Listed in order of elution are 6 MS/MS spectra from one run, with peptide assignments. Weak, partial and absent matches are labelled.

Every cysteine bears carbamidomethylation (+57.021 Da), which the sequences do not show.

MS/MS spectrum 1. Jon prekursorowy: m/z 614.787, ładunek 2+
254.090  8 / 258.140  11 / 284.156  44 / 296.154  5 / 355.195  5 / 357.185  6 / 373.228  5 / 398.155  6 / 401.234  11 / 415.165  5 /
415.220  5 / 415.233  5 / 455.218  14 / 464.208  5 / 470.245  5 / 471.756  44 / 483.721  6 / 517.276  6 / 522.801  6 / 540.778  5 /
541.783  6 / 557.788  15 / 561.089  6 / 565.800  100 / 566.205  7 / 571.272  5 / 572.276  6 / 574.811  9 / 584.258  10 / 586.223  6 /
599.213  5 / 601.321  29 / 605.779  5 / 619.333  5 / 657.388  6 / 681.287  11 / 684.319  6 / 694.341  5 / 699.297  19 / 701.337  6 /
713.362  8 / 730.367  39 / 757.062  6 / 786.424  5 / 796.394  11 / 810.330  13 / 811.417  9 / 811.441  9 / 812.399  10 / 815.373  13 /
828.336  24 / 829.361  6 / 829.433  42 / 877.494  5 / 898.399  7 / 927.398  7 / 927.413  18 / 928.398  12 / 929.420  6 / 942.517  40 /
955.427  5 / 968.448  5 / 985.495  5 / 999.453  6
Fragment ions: 699.30 = y5, 828.34 = y6 +E, 927.41 = y7 +V, 464.21 = y7^2+, 571.27 = y9^2+ +TL, 401.23 = b4, 786.42 = b7 +EKQ, 258.14 = y2-18, 601.32 = y5-98, 681.29 = y5-18, 730.37 = y6-98, 810.33 = y6-18, 829.43 = y7-98, 415.22 = y7-98^2+, 942.52 = y8-98, 471.76 = y8-98^2+, 284.16 = b3-18, 565.80 = prec-98^2+, 605.78 = prec-18^2+
Shortlist:
* STLVEKQS(ph)EK: 0.95
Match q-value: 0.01 | Residues whose order the peaks leave open: T2-L3, K6-Q7, S8-K10

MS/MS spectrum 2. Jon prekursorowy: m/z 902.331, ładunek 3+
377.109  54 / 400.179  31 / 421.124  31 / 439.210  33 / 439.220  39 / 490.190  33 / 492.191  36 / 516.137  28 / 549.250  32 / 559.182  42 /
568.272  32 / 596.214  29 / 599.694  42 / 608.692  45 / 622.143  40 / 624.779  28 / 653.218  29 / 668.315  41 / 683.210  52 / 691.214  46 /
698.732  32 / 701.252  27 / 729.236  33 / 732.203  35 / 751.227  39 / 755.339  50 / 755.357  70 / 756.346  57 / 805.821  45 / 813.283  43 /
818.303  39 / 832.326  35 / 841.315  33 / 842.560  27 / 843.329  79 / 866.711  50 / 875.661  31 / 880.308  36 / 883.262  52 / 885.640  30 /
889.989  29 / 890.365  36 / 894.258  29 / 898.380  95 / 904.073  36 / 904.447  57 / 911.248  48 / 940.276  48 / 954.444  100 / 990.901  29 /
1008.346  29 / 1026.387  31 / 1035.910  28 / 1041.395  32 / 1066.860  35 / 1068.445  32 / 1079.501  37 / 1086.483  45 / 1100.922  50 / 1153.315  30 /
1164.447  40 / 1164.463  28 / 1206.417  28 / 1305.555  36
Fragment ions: 439.22 = y3 +YEK, 668.32 = y5 +TQ, 755.36 = y6 +S, 954.44 = y8 +AQ, 624.78 = y10^2+ +YM, 1305.56 = y11 +G, 1164.46 = y20^2+, 377.11 = b3 +DTC, 1068.45 = y9-17, 1026.39 = y18-18^2+, 732.20 = b6-18
Shortlist:
* DTCEEDCPGSTM(ox)GYMAQSTQYEK with an M+1 precursor: 0.70

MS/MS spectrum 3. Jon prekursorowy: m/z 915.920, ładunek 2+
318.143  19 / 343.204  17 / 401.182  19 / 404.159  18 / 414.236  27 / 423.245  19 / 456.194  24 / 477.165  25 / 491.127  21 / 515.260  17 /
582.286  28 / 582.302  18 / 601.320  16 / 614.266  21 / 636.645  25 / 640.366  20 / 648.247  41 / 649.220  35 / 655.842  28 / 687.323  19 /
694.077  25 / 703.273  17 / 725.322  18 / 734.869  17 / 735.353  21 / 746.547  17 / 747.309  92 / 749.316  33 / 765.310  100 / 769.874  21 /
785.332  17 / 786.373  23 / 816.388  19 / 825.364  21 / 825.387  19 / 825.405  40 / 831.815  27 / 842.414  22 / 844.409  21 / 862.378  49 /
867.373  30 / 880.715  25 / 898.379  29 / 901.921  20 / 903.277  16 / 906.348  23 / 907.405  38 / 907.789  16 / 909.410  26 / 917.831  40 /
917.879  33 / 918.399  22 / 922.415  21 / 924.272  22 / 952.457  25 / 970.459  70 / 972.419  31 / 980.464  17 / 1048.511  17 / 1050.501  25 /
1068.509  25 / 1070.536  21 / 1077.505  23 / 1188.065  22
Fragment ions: -
Shortlist: not identified

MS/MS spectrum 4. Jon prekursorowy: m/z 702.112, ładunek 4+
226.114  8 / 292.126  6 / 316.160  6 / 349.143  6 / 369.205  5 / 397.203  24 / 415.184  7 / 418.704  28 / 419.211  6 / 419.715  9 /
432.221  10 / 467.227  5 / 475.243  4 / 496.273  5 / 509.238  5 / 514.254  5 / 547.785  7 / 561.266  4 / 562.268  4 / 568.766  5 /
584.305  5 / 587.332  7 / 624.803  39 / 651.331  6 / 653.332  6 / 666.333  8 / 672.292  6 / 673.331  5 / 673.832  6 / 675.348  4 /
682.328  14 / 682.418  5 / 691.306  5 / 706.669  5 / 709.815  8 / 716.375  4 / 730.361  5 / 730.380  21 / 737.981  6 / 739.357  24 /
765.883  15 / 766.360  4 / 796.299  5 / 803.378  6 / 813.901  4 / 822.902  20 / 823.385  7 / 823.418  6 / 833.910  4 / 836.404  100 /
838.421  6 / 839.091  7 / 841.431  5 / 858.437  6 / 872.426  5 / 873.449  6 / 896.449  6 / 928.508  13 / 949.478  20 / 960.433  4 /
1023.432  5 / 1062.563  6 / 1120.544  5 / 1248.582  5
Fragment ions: 682.33 = y6, 739.36 = y7 +G, 836.40 = y8 +P, 418.70 = y8^2+, 949.48 = y9 +L, 475.24 = y9^2+, 1062.56 = y10 +I, 1120.54 = b10, 1248.58 = b12 +GA, 624.80 = b12^2+, 673.33 = b13^2+ +P, 822.90 = b16^2+ +IAD, 872.43 = b17^2+ +V, 813.90 = b16-18^2+, 397.20 = PIAD internal, 496.27 = PIADV internal, 673.83 = b13^2+ iso1
Shortlist:
* IIYQGHHGDVGAPIADVILPGAAYTEK: 0.90
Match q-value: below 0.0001 | Residues whose order the peaks leave open: I1-V10, G11-A12, I14-D16, A22-K27

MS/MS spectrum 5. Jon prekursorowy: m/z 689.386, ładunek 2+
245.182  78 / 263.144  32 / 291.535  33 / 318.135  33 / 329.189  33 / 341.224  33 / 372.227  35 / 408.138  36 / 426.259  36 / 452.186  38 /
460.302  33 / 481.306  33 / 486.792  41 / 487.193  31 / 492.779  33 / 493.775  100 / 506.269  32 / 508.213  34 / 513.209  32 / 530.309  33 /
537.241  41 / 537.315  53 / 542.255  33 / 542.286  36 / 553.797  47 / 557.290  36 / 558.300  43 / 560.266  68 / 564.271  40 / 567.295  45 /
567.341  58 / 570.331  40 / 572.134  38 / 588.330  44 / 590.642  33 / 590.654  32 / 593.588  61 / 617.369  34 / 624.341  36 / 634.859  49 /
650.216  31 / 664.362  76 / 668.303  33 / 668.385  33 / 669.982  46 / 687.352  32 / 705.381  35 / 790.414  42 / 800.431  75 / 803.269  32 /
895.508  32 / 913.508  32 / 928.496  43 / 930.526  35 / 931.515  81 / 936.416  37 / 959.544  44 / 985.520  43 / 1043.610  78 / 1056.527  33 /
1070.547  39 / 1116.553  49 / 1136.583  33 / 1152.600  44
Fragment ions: 245.18 = y2 +LL, 930.53 = y8, 1043.61 = y9 +L, 705.38 = b5, 567.30 = b9^2+, 560.27 = b4-17, 985.52 = b8-17, 1116.55 = b9-17
Shortlist:
* K(carb)YLEKPVTMLL: 0.30

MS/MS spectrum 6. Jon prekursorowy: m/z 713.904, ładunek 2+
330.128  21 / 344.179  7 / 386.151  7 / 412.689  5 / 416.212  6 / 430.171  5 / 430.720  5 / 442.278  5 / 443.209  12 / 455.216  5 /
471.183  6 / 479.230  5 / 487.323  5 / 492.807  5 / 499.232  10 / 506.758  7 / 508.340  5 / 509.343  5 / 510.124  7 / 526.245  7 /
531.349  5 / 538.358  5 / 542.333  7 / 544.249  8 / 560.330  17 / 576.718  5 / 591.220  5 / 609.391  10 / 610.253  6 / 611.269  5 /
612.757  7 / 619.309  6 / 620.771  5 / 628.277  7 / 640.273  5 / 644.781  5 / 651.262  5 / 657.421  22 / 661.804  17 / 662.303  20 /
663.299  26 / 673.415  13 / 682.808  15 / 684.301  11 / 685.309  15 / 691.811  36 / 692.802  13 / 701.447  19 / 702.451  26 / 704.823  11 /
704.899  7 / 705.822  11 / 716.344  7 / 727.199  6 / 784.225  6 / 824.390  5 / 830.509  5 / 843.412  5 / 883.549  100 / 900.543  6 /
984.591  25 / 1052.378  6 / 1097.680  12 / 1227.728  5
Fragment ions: 560.33 = y5, 673.42 = y6 +I, 883.55 = y8 +PL, 442.28 = y8^2+, 984.59 = y9 +T, 492.81 = y9^2+, 1097.68 = y10 +L, 330.13 = b3 +AEE, 443.21 = b4 +L, 544.25 = b5 +T, 542.33 = y5-18, 526.25 = b5-18, 704.90 = prec-18^2+, 344.18 = ELT internal, 508.34 = PLILA internal, 609.39 = PLILAT internal
Shortlist:
* AEELTPLILATQK: 0.85
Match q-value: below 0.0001 | Residues whose order the peaks leave open: A1-E3, P6-L7, L9-K13

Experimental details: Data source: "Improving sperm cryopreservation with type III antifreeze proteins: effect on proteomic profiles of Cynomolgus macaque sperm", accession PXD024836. Sample details: organism: Macaca fascicularis; material: sperm. The protease used was trypsin. The data come from timsTOF Pro.